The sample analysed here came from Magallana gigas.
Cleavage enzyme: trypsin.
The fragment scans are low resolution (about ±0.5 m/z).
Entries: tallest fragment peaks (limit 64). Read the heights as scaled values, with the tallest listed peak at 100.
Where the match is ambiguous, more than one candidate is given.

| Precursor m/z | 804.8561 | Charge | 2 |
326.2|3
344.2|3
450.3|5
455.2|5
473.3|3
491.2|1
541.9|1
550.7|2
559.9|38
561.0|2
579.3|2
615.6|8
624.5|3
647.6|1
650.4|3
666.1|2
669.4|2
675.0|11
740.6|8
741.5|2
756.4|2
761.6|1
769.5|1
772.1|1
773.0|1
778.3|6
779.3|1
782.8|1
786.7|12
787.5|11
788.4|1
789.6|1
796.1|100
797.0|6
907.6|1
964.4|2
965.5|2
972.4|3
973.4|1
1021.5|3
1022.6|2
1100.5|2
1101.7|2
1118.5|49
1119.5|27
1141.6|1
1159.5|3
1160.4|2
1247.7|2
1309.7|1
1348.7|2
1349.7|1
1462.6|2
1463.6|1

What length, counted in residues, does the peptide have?
It has 15 residues.

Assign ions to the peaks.
796.1 [parent-H2O++], 1118.5 [y11], 559.9 [y11++], 1119.5 [y11 iso1], 675.0 [y13++], 740.6 [y14++], 778.3 [y7], 450.3 [y4], 344.2 [b3-H2O], 650.4 [y6], 1159.5 [b11], 1021.5 [y10], 624.5 [y12++], 473.3 [b4-H2O], 666.1 [y13-H2O++], 1100.5 [y11-H2O], 1160.4 [b11 iso1], 579.3 [y5], 1101.7 [y11-H2O iso1], 1022.6 [y10 iso1], 779.3 [y7 iso1]

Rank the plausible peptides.
EMTEPGGEKAESSEK - almost certain, 99%

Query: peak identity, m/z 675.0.
The peak at m/z 675.0 is assigned to y13++, which represents the last 13 residues (TEPGGEKAESSEK), charge 2+.

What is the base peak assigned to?
m/z 796.1 is parent-H2O++: the whole peptide after loss of water.

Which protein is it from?
Arb2 domain-containing protein (CGI_10003651, K1R8U3), residues 400 to 414 (shared; other genes: 1).

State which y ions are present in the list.
y4, y5, y6, y7, y10, y11, y12, y13 and y14.